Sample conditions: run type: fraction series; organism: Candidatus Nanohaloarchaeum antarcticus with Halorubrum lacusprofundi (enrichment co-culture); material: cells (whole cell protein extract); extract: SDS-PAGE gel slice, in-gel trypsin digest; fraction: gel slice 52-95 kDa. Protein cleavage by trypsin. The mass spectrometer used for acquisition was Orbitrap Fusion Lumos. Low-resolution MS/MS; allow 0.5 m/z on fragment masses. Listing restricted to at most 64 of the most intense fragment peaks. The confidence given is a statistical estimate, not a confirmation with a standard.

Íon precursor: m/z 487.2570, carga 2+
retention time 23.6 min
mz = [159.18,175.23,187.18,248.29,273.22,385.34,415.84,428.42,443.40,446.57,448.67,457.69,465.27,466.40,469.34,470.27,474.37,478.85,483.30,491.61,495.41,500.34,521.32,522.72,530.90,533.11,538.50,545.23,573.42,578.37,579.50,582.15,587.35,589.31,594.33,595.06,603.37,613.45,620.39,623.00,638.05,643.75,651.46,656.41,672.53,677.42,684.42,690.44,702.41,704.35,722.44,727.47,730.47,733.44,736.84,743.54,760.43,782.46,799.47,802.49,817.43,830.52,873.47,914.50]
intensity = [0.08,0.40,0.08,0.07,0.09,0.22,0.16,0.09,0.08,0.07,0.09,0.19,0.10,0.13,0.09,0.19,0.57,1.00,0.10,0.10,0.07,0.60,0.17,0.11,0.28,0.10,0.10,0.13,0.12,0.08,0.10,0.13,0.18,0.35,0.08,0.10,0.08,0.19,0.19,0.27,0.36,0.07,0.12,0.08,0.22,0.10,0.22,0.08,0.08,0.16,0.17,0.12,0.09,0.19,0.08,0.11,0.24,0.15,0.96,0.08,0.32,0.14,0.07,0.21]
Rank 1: RLDDLADR
Posterior probability: 99%
Modifications: none; Mass error: +0.6 ppm; Precursor neutral mass: 972.499 Da
Matched peaks:
b(7) 799.47
b(4) 500.34
y(4) 474.37
y(1) 175.23
y(5) 589.31
y(7) 817.43
b(3) 385.34
b(6) 684.42
b(5) 613.45
y(6) 704.35
b(7)-NH3 782.46
b(4)-NH3 483.30
y(2)-NH3 273.22
a(6) 656.41